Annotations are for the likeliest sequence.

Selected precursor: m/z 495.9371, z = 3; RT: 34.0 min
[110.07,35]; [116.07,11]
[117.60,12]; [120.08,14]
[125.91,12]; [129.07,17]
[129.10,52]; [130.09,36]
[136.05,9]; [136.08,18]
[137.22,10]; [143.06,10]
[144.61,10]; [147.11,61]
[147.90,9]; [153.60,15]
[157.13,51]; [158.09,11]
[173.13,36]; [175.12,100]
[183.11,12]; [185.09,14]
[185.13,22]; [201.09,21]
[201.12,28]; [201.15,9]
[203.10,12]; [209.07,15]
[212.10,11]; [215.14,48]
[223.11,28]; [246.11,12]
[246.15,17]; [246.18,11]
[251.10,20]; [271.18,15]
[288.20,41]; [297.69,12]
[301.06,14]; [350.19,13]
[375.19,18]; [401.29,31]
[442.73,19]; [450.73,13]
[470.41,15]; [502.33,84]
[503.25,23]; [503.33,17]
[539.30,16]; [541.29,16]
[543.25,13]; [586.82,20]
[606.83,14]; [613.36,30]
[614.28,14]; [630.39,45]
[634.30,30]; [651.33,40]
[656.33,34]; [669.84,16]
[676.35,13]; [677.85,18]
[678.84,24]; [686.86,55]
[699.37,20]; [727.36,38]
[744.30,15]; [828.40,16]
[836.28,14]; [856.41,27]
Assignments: 175.12 y1 +R, 288.20 y2 +L, 401.29 y3 +L, 201.15 y3^2+, 502.33 y4 +T, 630.39 y5 +Q, 586.82 y10^2+, 651.33 y11^2+ +E, 686.86 y12^2+ +A, 185.13 b2 +LA, 656.33 b6, 727.36 b7 +A, 856.41 b8 +E, 158.09 y1-NH3, 271.18 y2-NH3, 613.36 y5-NH3, 677.85 y12-H2O^2+, 157.13 a2, 699.37 a7, 201.09 internal-AE, 215.14 internal-TL
Putative IDs:
* LAERGEAEQTLLR: almost certain
Modifications: none | Chemical formula: C62H108N20O22 | Share of listed intensity explained: 46% | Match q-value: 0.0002 | Protein: Formimidoyltransferase-cyclodeaminase (NITMOv2_4516, A0A0K2GIX2) | Species: Nitrospira moscoviensis | Measured neutral mass: 1484.789 Da | Order taken from the database: R4-E6

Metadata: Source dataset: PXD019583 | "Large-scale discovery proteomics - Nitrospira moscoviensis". Biological source: Nitrospira moscoviensis. Experimental condition: run type: fraction series; strain: M-1; genome: NZ_CP011801.1; material: cells; medium: NOB mineral salts medium with nitrite; setting: membrane bioreactor, steady state; extract: soluble protein fraction, high pH reversed-phase fractionated; fraction: high pH fraction 2. Digestion protease: trypsin. Note that the instrument was Q Exactive.